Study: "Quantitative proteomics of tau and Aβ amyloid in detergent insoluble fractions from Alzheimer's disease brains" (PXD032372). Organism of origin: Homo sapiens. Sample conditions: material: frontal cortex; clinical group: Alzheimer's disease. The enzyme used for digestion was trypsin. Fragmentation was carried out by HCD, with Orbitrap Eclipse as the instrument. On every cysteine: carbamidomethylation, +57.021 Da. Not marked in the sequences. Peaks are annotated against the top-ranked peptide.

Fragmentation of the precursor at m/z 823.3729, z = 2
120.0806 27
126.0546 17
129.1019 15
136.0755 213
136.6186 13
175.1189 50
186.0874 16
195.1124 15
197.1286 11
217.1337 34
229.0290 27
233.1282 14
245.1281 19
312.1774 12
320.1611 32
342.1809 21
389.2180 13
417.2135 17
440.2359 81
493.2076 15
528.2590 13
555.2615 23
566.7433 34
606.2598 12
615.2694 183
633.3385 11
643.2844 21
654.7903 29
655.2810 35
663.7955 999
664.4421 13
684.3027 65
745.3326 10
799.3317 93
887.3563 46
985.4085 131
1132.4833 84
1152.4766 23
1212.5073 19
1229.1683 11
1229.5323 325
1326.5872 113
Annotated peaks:
m/z 175.1189: y1+
m/z 312.1774: y2+
m/z 440.2359: y3+
m/z 555.2615: y4+
m/z 684.3027: y5+
m/z 799.3317: y6+
m/z 985.4085: y7+
m/z 493.2076: y7++
m/z 1132.4833: y8+
m/z 566.7433: y8++
m/z 1229.5323: y9+
m/z 615.2694: y9++
m/z 1326.5872: y10+
m/z 663.7955: y10++
m/z 745.3326: y11++
m/z 320.1611: b3+
m/z 417.2135: b4+
m/z 1212.5073: y9-NH3+
m/z 606.2598: y9-H2O++
m/z 654.7903: y10-H2O++
m/z 655.2810: y10-NH3++
m/z 129.1019: a2+
m/z 389.2180: a4+
m/z 195.1124: internal-PP
m/z 217.1337: internal-PF-CO
m/z 245.1281: internal-PF
m/z 342.1809: internal-PPF
m/z 528.2590: internal-PPFW
m/z 643.2844: internal-PPFWD
m/z 120.0806: imm(F)
m/z 136.0755: imm(Y)
Ranked matches: {"VGYPPFWDEDQHR": 0.99}
PTMs: none
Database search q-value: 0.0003
Neutral mass: 1644.731 Da
Peptide ends: one end was not made by the enzyme
Order not fixed by the main ion series: V1-G2